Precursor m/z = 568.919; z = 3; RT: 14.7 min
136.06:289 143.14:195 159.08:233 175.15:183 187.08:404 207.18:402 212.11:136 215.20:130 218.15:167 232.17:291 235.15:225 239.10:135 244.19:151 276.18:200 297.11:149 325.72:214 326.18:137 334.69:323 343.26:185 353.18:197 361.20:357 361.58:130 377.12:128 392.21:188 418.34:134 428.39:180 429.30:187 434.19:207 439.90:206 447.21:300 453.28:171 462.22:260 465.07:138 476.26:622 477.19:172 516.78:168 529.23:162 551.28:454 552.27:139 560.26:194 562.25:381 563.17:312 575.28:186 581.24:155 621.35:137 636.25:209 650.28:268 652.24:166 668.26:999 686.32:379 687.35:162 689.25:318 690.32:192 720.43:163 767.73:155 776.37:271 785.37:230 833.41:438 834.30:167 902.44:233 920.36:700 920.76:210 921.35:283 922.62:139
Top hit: HTADSSSVSGSNVDEGR (near certain)
Modifications: none | Chemical formula: C65H105N23O31 | Share of listed intensity explained: 37% | Backbone bonds with an ion: 11 of 16 | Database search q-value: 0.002 | Protein match: Zinc finger and BTB domain-containing protein 24 (Zbtb24, Q80X44) | Residues: 516-532 | Order not fixed by the main ion series: H1-T2, A3-S7
Fragment assignments:
* 668.26 = b7-H2O
* 920.36 = y9
* 476.26 = y4
* 833.41 = y8
* 686.32 = b7
* 361.20 = y3
* 689.25 = y6
* 232.17 = y2
* 776.37 = y7
* 785.37 = b8
* 575.28 = y5
* 175.15 = y1
* 477.19 = y4 13C
* 834.30 = y8 13C
* 687.35 = b7 13C
* 581.24 = b6-H2O
* 239.10 = b2

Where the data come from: The sample was taken from Mus musculus. Recorded for this sample: strain: JM8 embryonic stem cells; material: nuclear extract; treatment: anti-FLAG immunoprecipitation; extract: anti-FLAG pull-down, on-bead tryptic digest. The enzyme used for digestion was trypsin. Precursors were fragmented using HCD; instrument: LTQ Orbitrap. Fragments were measured at unit resolution, so match them within 0.5 m/z.